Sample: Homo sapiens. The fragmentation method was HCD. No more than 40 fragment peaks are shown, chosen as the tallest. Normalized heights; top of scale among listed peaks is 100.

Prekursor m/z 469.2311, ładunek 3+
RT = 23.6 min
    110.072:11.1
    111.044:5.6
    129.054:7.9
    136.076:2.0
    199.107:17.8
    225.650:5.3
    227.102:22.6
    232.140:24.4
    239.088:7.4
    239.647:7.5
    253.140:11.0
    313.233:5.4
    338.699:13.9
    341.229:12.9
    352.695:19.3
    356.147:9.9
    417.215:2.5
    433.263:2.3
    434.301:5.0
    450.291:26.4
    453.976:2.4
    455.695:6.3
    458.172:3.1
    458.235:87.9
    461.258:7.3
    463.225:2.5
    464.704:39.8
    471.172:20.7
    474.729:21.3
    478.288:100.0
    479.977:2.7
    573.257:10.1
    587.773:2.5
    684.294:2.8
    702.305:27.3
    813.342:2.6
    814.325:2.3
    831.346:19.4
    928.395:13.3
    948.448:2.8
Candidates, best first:
1. RALHPEEDPEGR, 0.99
PTMs: none; Protein's organism: Homo sapiens; Measured neutral mass: 1404.671 Da; Residues whose order the peaks leave open: R1-L3, P9-E10, G11-R12
Peak assignments:
478.288,b4
458.235,y4
464.704,y8^2
702.305,y6
450.291,a4
232.140,y2
227.102,int. PE
474.729,b8^2
471.172,int. PEED
831.346,y7
352.695,b6^2
199.107,int. PE-CO
928.395,y8
341.229,b3
110.072,imm. H
573.257,y5
356.147,int. PEE
239.647,b4^2
461.258,b4-NH3
455.695,y8-H2O^2
313.233,a3
948.448,b8
684.294,y6-H2O
813.342,y7-H2O
587.773,b10^2
417.215,b7^2
463.225,precursor-H2O^3
814.325,y7-NH3